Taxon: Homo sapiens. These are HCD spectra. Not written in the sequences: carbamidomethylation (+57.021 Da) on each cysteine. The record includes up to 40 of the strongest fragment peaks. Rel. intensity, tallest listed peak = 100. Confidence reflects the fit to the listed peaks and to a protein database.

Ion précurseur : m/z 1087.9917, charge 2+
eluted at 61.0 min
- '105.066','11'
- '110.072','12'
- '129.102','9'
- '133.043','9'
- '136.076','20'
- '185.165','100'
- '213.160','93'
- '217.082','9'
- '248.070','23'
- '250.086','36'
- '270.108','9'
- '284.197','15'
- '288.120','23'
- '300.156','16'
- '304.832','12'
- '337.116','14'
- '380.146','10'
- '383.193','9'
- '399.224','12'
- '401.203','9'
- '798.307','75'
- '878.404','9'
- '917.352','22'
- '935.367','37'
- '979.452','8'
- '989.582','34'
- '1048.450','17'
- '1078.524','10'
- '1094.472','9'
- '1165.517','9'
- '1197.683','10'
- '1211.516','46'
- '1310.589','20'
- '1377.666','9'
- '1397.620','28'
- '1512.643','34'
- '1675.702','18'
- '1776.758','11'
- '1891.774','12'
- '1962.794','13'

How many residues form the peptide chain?
Length: 19 residues.

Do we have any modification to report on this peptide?
None.

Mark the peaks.
| m/z | ion |
|---|---|
| 110.072 | immonium H |
| 133.043 | immonium C(cam) |
| 136.076 | immonium Y |
| 185.165 | a2 |
| 213.160 | b2 |
| 217.082 | internal-DT |
| 248.070 | internal-SC |
| 250.086 | y2 |
| 270.108 | internal-ADT-H2O |
| 284.197 | b3 |
| 288.120 | internal-ADT |
| 300.156 | internal-LAD |
| 337.116 | y3 |
| 380.146 | internal-DTY |
| 399.224 | b4 |
| 401.203 | internal-LADT |
| 798.307 | y7 |
| 917.352 | y8-H2O |
| 935.367 | y8 |
| 1048.450 | y9 |
| 1211.516 | y10 |
| 1310.589 | y11 |
| 1377.666 | b12 |
| 1397.620 | y12 |
| 1512.643 | y13 |
| 1675.702 | y14 |
| 1776.758 | y15 |
| 1891.774 | y16 |
| 1962.794 | y17 |

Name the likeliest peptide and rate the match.
VLADTYDSVYLHPNSYSCA (99%)

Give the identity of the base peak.
m/z 185.165 is due to a2, that is, the first 2 residues (VL), charge 1+, minus CO.

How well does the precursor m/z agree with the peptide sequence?
The expected m/z is 1087.9886, making the error +2.9 ppm.

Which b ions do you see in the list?
b2, b3, b4 and b12.